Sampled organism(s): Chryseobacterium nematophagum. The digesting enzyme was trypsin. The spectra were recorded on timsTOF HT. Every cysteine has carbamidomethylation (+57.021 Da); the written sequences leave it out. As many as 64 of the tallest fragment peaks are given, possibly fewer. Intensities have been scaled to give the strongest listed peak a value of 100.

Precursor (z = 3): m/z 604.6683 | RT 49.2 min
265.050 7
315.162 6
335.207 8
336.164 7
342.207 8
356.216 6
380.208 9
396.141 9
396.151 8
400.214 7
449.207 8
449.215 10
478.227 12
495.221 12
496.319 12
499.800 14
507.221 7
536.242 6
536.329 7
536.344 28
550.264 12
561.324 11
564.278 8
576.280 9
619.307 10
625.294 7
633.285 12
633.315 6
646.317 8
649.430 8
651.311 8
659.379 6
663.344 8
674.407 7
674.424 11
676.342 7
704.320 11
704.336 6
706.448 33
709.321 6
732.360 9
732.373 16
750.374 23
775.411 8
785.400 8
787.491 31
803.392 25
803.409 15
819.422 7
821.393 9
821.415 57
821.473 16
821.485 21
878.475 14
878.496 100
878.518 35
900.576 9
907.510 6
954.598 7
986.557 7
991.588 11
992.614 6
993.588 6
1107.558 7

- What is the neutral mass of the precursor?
  1810.983 Da, where the mass equals 3 times (m/z − 1.00728).

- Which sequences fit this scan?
  VPHTDLSALGDGIYLLK - 0.99

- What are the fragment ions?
  878.496: y(8)
821.415: b(8)
706.448: y(6)
536.344: y(4)
750.374: b(7)
732.373: b(7)-H2O
821.473: y(7)
803.409: b(8)-H2O
550.264: b(5)
991.588: y(9)
649.430: y(5)
663.344: b(6)
651.311: internal-PHTDLS
564.278: internal-PHTDL
336.164: internal-PHT

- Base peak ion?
  That's y(8) at m/z 878.496, in other words the last 8 residues (GDGIYLLK), charge 1+.